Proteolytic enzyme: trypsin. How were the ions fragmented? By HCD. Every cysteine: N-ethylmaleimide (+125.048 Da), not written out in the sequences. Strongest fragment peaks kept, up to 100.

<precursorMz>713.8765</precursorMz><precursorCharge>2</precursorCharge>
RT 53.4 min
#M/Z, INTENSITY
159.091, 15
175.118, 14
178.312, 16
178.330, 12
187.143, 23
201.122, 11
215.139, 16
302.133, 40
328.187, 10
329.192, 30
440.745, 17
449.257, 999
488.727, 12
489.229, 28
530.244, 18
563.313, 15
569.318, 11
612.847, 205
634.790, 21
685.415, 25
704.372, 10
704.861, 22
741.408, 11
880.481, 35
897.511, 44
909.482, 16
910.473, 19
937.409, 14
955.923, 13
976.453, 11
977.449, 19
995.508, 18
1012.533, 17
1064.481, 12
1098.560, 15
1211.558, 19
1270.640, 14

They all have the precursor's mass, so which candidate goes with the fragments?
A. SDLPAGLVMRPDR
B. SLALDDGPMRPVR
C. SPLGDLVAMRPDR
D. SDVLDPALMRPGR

D = SDVLDPALMRPGR.

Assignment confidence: confident
Assignments:
ion	m/z
y8(2+)	449.26
y11(2+)	612.85
y8	897.51
b3	302.13
y8-NH3	880.48
y3	329.19
b5	530.24
y9-NH3	995.51
y8-NH3(2+)	440.75
y9	1012.53
b10	1098.56
y10(2+)	563.31
y1	175.12
int. PALMR	569.32
int. DVL	328.19